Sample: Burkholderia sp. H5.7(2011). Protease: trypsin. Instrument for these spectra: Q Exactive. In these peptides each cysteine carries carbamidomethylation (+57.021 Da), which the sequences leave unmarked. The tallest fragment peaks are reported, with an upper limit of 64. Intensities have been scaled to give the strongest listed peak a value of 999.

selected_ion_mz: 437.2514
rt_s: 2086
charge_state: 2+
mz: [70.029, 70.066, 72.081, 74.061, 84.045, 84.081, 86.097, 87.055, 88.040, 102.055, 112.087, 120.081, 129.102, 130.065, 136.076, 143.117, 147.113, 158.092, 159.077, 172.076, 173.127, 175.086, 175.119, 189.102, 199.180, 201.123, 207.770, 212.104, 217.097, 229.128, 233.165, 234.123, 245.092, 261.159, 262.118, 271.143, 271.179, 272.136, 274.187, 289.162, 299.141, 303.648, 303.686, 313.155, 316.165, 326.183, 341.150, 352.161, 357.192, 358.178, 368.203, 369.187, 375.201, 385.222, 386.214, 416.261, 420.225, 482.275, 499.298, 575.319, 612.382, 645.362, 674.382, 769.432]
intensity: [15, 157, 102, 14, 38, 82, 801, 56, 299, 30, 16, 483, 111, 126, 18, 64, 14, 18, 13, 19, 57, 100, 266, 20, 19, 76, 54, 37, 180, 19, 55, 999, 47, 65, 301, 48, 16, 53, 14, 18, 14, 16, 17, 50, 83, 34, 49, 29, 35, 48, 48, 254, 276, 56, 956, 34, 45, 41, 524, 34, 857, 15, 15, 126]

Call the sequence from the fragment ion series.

From precursor m/z 437.2514 and charge 2+, the neutral mass comes to 872.488 Da.

Take water plus a proton (19.018) as the start and read the y series from the C-terminus:
y1 175.119: +156.101 = R
y2 289.162: +114.043 = N
y3 386.214: +97.052 = P
y4 499.298: +113.084 = L/I
y5 612.382: +113.084 = L/I
MH+ minus the last y ion: 261.11 = a gap consistent with F + N

b ions: N-terminus first, starting mass one proton (1.007):
b2 262.118: +261.111 = a gap consistent with F + N
b3 375.201: +113.083 = L/I

Combined: <261.111>LLPNR. These steps give only the mass of each gap. L stands for leucine or isoleucine, which have the same mass.

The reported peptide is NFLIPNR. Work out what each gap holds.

- NF: calculated 261.111, observed 261.111
The peptide's calculated mass is 872.487 Da.

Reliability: 0.99
Marked peaks: 70.066 is imm. P, 86.097 is imm. L/I, 87.055 is a1, 112.087 is imm. R-NH3, 120.081 is imm. F, 158.092 is y1-NH3, 175.119 is y1, 212.104 is int(PN), 233.165 is int(FL-CO), 234.123 is a2, 245.092 is b2-NH3, 261.159 is int(FL), 262.118 is b2, 272.136 is y2-NH3, 289.162 is y2, 357.192 is b3-H2O, 358.178 is b3-NH3, 368.203 is y3-H2O, 369.187 is y3-NH3, 375.201 is b3, 386.214 is y3, 482.275 is y4-NH3, 499.298 is y4, 612.382 is y5